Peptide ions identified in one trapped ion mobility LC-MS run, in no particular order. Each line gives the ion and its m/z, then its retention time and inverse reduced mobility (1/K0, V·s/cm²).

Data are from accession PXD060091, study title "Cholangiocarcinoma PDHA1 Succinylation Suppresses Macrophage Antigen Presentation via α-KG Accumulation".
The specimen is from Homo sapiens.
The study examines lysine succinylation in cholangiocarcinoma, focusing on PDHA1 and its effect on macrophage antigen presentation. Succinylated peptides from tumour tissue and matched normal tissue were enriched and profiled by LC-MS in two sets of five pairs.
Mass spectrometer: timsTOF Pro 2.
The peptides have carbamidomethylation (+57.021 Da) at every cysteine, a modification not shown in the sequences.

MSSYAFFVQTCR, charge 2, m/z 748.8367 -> 1/K0 1.012, RT 42.4 min
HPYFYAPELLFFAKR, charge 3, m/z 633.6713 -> 1/K0 0.938, RT 52.7 min